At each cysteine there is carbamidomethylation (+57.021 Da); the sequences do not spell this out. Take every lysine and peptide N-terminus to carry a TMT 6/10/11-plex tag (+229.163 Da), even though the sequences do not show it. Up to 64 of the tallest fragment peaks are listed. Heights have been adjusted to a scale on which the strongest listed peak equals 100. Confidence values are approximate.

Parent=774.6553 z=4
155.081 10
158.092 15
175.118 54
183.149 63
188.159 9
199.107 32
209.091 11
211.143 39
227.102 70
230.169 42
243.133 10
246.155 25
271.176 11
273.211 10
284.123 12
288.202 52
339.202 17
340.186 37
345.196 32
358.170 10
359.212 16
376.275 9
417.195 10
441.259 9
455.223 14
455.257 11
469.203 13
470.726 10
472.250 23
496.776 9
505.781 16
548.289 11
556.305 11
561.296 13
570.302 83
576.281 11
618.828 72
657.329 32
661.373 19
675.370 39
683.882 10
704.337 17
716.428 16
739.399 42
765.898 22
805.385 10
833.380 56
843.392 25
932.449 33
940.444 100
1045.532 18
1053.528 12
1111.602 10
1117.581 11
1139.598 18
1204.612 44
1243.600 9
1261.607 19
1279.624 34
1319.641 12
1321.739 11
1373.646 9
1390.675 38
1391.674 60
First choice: ERGHTVTEPIQPLEPELPGEGQPEAR
Match confidence: firm, 99%
Other contenders: none
Chemical formula: C131[13C]4H216N37[15N]O45; Theoretical neutral mass: 3094.5886 Da; Error: +1.1 ppm; Intensity explained: 65%; Backbone bonds with an ion: 15 of 25; Residues the ladder does not order: R2-V6, P12-E14, P15-E16, G19-E20, G21-Q22, P23-E24
Interpreted peaks:
m/z 155.081: int(PG)
m/z 158.092: y1-NH3
m/z 175.118: y1
m/z 183.149: int(PI-CO)
m/z 199.107: int(EP-CO)
m/z 209.091: int(EP-H2O)
m/z 211.143: int(PI)
m/z 227.102: int(EP)
m/z 230.169: cleaved tag
m/z 243.133: int(LE)
m/z 246.155: y2
m/z 284.123: int(PGE)
m/z 339.202: int(PIQ)
m/z 340.186: int(EPI)
m/z 358.170: y3-NH3
m/z 359.212: b1
m/z 455.223: y4-NH3
m/z 455.257: b6^2
m/z 469.203: int(PGEGQ)
m/z 470.726: y9^2
m/z 472.250: y4
m/z 496.776: b7-H2O^2
m/z 505.781: b7^2
m/z 561.296: b8-H2O^2
m/z 570.302: b8^2
m/z 618.828: b9^2
m/z 657.329: y6
m/z 675.370: b10^2
m/z 739.399: b11^2
m/z 843.392: y8
m/z 940.444: y9
m/z 1053.528: y10
m/z 1111.602: a8
m/z 1139.598: b8
m/z 1261.607: y12-H2O
m/z 1279.624: y12

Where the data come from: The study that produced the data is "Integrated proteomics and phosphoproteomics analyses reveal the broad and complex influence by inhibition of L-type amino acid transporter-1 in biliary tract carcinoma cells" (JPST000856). The sample material stems from Homo sapiens. Conditions of this sample: strain: KKU-213; material: biliary tract cancer cells; extract: whole proteome. Proteins were proteolysed with trypsin. Instrument = Q Exactive.